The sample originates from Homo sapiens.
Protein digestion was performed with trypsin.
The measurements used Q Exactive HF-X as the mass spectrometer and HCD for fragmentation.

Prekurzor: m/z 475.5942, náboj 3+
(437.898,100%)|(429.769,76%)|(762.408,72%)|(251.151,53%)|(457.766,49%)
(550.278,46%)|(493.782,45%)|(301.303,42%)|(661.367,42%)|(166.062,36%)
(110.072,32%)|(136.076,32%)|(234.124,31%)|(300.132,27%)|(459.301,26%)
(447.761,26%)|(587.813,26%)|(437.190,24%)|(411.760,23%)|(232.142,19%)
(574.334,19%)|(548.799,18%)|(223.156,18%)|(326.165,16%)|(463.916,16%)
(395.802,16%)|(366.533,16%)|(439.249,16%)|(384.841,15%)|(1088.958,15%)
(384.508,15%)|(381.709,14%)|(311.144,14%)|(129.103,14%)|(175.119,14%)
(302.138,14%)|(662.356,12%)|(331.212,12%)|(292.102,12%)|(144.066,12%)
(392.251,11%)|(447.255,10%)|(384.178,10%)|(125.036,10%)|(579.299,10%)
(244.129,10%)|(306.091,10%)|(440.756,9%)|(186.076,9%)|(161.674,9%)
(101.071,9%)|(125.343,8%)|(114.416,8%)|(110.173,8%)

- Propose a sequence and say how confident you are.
  LHGNQITSDKVGR
Confidence in the match: 0.99

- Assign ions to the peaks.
  175.12 is y1; 232.14 is y2; 331.21 is y3; 459.30 is y4; 574.33 is y5; 661.37 is y6; 762.41 is y7; 381.71 is y7++; 587.81 is y11++; 437.90 is y12+++; 251.15 is b2; 550.28 is b5; 579.30 is y11-NH3++; 223.16 is a2; 300.13 is int. GNQ; 437.19 is int. HGNQ; 101.07 is imm(Q); 110.07 is imm(H)